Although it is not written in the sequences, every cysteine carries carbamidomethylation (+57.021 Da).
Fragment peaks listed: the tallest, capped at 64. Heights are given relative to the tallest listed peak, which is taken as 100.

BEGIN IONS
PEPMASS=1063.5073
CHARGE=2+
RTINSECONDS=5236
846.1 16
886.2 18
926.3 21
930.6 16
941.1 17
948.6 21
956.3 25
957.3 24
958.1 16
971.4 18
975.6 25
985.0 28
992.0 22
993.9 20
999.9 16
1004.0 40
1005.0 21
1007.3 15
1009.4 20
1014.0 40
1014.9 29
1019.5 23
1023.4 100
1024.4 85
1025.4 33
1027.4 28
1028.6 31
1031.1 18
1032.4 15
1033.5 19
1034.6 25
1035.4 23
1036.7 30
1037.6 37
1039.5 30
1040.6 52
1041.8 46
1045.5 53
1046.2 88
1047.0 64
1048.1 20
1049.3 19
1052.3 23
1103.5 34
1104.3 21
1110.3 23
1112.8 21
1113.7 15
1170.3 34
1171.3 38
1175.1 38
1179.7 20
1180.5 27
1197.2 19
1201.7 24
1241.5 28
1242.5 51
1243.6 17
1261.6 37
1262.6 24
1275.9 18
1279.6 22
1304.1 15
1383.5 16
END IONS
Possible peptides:
* VMFSTDGFAFPEAFYIGAR (probable, 90%)
PTMs: none
Chemical formula: C101H140N22O27S
Precursor error: +1.0 ppm
Observed mass: 2125.000 Da
Stretches of unproven order: F3-F8, E12-R19
Peak labels: y8 at 926.3, y9 at 1023.4, y10 at 1170.3, y11 at 1241.5, y17^2+ at 948.6, y18^2+ at 1014.0, b9 at 956.3, b10 at 1103.5, b10 isotope at 1104.3

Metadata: Untargeted LC-MS runs of samples labelled Opuntia (prickly pear cactus), in two groups coded E and EndoR that were acquired on different occasions. Proteins were subjected to digestion with trypsin. Peptide fragmentation: CID. Fragment masses are of low resolution, good to about 0.5 m/z.